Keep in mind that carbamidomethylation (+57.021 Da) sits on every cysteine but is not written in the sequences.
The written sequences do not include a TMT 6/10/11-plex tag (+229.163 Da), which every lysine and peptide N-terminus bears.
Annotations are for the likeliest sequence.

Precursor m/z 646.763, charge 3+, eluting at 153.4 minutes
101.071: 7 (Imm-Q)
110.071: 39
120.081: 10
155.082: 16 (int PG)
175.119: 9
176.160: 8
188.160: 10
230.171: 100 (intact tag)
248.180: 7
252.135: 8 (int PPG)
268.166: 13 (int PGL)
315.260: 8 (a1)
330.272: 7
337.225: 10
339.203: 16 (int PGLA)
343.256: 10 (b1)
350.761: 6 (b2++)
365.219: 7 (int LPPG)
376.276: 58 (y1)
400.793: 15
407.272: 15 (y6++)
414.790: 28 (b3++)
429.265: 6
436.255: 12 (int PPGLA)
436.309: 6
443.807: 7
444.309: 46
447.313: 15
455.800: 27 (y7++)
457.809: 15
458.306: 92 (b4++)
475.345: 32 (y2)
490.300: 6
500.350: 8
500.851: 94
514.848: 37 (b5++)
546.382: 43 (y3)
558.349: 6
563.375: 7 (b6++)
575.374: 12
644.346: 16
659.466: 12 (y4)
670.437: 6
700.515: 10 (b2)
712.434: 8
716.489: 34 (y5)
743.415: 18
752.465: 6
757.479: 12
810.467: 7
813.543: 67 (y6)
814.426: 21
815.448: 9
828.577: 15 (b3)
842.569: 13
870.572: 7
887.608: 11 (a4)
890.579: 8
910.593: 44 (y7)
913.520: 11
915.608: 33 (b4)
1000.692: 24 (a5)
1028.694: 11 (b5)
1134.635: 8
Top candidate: LKQSLPPGLAVK
Probability: 0.99
PTMs: only the fixed ones; Calculated monoisotopic mass: 1937.2646 Da; Matched intensity: 62%; Source protein: Large ribosomal subunit protein eL38 (Rpl38, Q9JJI8); Residues: 56-67; Stretches of unproven order: none

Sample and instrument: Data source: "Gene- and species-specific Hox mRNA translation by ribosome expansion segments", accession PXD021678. Sample origin: Mus musculus. Sample conditions: strain: C3H/10T1/2; material: cell lysate; extract: 4xS1m aptamer RNA pulldown, RNase A eluate. Digestion: trypsin. Precursors were fragmented using HCD; instrument: LTQ Orbitrap Elite.